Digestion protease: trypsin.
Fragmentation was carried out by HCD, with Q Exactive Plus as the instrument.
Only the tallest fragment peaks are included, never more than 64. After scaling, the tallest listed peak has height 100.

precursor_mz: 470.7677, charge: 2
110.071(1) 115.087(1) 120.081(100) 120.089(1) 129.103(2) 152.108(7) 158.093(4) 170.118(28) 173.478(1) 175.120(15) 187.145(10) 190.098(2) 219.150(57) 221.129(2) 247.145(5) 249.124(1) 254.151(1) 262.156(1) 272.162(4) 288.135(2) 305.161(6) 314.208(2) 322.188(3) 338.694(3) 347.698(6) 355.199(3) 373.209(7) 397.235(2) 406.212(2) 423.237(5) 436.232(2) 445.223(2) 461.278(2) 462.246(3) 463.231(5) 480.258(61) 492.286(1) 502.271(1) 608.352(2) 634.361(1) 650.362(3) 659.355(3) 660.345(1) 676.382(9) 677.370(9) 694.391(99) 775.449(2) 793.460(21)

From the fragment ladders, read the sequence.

Precursor m/z 470.7677, charge 2+, neutral mass 939.521 Da.

y ions: C-terminus first, starting mass water plus a proton (19.018):
y1 175.120: +156.102 = R
y2 322.188: +147.068 = F
y3 423.237: +101.049 = T
y4 480.258: +57.021 = G
y? 694.391: +214.133 = tentatively L/I + T, order unknown
y? 793.460: +99.069 = V
Gap between the last y ion and the whole peptide (MH+): 147.07 = F

b ladder as read from the N-terminus, with a proton (1.007) as the base:
b2 247.145: +246.138 = tentatively F + V, order unknown
b? 461.278: +214.133 = tentatively L/I + T, order unknown

Partial sequence: FV[214.133]GTFR.

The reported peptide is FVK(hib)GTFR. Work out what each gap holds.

K(hib) accounts for the 214.133 gap (calc. 214.132).
The peptide's calculated mass is 939.518 Da.

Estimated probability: 0.90
Peaks accounted for:
120.081 → imm F
694.391 → y5
480.258 → y4
219.150 → a2
793.460 → y6
175.120 → y1
676.382 → y5-H2O
677.370 → y5-NH3
373.209 → internal-K(hib)GT
305.161 → y2-NH3
347.698 → y5^2
247.145 → b2
463.231 → y4-NH3
423.237 → y3
158.093 → y1-NH3
272.162 → internal-K(hib)G
322.188 → y2
338.694 → y5-H2O^2
462.246 → y4-H2O
355.199 → internal-K(hib)GT-H2O
406.212 → y3-NH3
314.208 → internal-VK(hib)
397.235 → y6^2
775.449 → y6-H2O
461.278 → b3
221.129 → internal-TF-CO
249.124 → internal-TF